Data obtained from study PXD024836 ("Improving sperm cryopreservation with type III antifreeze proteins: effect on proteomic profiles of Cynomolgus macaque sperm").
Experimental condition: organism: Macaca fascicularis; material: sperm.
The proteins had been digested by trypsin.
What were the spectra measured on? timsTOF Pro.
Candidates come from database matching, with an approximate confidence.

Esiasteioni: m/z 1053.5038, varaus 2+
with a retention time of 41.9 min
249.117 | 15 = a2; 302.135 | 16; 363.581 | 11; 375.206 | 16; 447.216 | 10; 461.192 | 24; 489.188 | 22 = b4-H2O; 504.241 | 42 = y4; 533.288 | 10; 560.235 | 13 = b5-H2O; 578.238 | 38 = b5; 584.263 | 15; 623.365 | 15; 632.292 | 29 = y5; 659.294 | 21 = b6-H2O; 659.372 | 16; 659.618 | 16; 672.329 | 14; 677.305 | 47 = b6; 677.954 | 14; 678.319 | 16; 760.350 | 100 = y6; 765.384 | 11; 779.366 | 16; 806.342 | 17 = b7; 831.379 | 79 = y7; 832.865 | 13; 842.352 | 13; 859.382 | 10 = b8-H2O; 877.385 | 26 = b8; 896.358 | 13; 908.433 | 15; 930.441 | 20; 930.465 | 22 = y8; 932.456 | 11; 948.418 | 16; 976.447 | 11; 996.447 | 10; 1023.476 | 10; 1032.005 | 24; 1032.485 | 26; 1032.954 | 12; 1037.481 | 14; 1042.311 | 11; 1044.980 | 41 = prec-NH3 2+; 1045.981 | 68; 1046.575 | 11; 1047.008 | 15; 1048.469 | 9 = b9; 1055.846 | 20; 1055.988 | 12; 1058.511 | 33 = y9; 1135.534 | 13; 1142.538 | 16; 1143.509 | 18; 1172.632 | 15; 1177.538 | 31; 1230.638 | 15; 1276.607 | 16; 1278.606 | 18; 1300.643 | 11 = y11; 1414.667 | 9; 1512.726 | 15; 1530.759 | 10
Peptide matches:
* EFTEAVEAK(+43.01)QVAQQEAER (0.90)
Modified residues: carbamylation on K9; Calculated mass: 2105.0025 Da; Precursor error: -4.5 ppm; Matched intensity: 44%; Order not fixed by the main ion series: E1-A5, E15-R18